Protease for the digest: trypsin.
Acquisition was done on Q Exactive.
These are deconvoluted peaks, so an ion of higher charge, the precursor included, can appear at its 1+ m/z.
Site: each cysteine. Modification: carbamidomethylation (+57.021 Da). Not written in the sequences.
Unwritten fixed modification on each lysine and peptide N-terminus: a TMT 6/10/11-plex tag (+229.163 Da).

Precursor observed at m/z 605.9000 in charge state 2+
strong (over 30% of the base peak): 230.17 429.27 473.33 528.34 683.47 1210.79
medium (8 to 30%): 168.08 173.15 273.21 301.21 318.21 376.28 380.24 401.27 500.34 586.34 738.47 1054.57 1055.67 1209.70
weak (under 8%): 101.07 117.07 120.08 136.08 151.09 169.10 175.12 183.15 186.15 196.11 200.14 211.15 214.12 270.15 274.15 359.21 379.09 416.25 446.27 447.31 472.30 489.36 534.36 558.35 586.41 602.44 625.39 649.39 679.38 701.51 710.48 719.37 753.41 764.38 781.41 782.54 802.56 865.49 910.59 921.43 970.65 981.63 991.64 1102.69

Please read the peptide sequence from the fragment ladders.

A neutral mass of 1209.785 Da follows from the precursor at m/z 605.9000 with charge 2+.

y series, read from the C-terminus, beginning at water plus a proton (19.018):
y1 376.28: +357.26 = K(+229.16)
y2 473.33: +97.05 = P
y3 586.41: +113.08 = L/I
y4 683.47: +97.06 = P
y5 782.54: +99.07 = V
y6 910.59: +128.05 = Q
From the last y ion up to MH+: 300.20 = A with the terminal +229.16

With a proton (1.007) as the starting point, the b ladder from the N-terminus reads:
b1 301.21: +300.20 = A with the terminal +229.16
b2 429.27: +128.06 = Q
b3 528.34: +99.07 = V
b4 625.39: +97.05 = P
b5 738.47: +113.08 = L/I
From the last b ion up to MH+ less water: 454.31 = possibly K(+229.16) + P

Sequence matched: AQVPLPK (theoretical mass 1209.785 Da). Note that the steps do not separate L from I.

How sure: 0.99
Fragment annotation: 376.28 y1, 473.33 y2, 586.41 y3, 683.47 y4, 782.54 y5, 910.59 y6, 301.21 b1, 429.27 b2, 528.34 b3, 625.39 b4, 738.47 b5, 273.21 a1, 401.27 a2, 500.34 a3, 710.48 a5, 1210.79 parent, 183.15 internal-PL-CO, 211.15 internal-PL, 101.07 imm Q, 230.17 cleaved tag